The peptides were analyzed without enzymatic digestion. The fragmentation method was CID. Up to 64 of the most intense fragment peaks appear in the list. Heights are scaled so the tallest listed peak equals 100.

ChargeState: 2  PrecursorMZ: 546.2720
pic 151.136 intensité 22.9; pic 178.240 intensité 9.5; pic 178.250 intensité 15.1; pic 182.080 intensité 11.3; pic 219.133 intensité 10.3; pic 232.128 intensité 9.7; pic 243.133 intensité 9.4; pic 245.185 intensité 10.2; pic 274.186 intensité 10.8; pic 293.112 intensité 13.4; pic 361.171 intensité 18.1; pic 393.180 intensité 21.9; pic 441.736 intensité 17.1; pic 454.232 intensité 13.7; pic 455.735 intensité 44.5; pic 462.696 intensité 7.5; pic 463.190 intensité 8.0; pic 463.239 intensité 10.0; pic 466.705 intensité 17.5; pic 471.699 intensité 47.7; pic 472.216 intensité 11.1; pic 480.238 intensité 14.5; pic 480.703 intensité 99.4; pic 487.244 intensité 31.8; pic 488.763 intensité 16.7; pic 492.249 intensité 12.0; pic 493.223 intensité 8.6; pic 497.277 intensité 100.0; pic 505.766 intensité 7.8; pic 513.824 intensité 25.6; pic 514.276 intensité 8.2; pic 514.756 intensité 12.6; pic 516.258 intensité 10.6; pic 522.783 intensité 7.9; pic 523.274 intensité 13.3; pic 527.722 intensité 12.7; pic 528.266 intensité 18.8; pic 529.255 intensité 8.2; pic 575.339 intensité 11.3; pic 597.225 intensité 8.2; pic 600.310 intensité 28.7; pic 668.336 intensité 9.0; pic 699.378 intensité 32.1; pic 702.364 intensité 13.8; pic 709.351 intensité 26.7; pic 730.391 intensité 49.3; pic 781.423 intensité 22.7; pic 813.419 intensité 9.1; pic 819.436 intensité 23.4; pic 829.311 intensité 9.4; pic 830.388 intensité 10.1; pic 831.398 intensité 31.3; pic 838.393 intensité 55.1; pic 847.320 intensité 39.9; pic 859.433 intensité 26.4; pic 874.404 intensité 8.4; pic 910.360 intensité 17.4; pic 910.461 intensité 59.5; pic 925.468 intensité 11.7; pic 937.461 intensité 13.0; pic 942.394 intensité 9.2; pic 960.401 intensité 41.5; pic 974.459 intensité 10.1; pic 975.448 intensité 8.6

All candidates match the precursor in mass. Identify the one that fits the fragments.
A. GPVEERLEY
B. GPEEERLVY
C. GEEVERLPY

A, sequence GPVEERLEY. Matched ions (b and y): 8 for A, 4 for B and 4 for C.

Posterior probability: 0.99
What each peak is: 182.080 is y1, 293.112 is y2-H2O, 455.735 is b8^2+, 668.336 is b6, 709.351 is y5, 781.423 is b7, 838.393 is y6, 910.461 is b8, 937.461 is y7